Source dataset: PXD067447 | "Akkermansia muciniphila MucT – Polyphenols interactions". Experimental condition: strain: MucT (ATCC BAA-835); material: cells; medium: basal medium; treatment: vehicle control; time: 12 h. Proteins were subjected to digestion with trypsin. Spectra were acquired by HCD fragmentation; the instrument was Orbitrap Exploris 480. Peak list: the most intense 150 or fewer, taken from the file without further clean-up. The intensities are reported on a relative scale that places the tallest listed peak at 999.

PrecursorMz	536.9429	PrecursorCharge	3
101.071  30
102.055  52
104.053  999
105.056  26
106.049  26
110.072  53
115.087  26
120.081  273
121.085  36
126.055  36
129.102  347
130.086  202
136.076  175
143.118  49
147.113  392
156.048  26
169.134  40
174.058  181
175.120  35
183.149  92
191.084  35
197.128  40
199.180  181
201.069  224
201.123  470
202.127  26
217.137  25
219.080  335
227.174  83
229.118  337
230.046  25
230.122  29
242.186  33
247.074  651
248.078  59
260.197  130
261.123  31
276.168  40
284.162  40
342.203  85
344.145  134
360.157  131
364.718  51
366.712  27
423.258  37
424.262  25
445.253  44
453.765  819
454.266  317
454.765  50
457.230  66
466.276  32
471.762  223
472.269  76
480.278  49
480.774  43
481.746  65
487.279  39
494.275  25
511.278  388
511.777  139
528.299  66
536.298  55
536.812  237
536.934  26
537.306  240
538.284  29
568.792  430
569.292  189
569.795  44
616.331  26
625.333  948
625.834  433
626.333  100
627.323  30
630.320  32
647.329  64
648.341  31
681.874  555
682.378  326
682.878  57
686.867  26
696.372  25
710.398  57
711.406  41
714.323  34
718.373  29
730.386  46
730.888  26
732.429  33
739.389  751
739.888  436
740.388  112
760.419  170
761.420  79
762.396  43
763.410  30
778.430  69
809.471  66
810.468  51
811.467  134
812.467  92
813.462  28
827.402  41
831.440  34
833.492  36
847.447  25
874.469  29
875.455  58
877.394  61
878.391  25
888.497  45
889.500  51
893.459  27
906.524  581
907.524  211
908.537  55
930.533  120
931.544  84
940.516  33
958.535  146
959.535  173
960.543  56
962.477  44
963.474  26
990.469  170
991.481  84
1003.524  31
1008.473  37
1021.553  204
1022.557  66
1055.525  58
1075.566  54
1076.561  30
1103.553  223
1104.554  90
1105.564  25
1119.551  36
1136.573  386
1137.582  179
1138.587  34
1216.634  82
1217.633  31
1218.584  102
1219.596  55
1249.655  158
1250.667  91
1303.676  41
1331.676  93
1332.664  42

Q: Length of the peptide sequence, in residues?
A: A total of 13 residues.

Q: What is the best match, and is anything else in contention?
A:
* MDILDDPVRMYLK (firm)

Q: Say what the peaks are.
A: 104.053 imm(M) | 625.333 y10++ | 453.765 y7++ | 739.389 y12++ | 247.074 b2 | 906.524 y7 | 681.874 y11++ | 201.123 internal DI-CO | 739.888 y12++ M+1 | 625.834 y10++ M+1 | 568.792 y9++ | 147.113 y1 | 511.278 y8++ | 1136.573 y9 | 129.102 y1-H2O | 229.118 internal DI | 219.080 a2 | 682.378 y11++ M+1 | 454.266 y7++ M+1 | 907.524 y7 M+1 | 1021.553 y8 | 130.086 y1-NH3 | 569.292 y9++ M+1 | 199.180 internal IL-CO | 1137.582 y9 M+1 | 136.076 imm(Y) | 760.419 internal PVRMYL | 1249.655 y10 | 511.777 y8++ M+1 | 344.145 internal LDD | 360.157 b3 | 260.197 y2 | 740.388 y12++ M+2 | 626.333 y10++ M+2 | 1250.667 y10 M+1 | 342.203 internal DIL | 227.174 internal IL | 761.420 internal PVRMYL M+1 | 809.471 y6 | 457.230 internal DILD | 1022.557 y8 M+1 | 647.329 internal PVRMY | 248.078 b2 M+1 | 1055.525 b9 | 682.878 y11++ M+2 | 710.398 y5 | 889.500 y7-NH3 | 810.468 y6 M+1 | 454.765 y7++ M+2 | 730.386 y12-H2O++ | 569.795 y9++ M+2 | 445.253 y7-NH3++ | 711.406 y5 M+1 | 197.128 internal PV | 169.134 internal PV-CO | 423.258 y3 | 1119.551 y9-NH3 | 1138.587 y9 M+2 | 242.186 y2-H2O | 230.122 internal DI M+1 | 202.127 internal DI-CO M+1 | 105.056 imm(M) M+1 | 616.331 y10-H2O++ | 730.888 y12-H2O++ M+1

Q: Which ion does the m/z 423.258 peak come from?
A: That peak, m/z 423.258, is y3: the last 3 residues (YLK), charge 1+.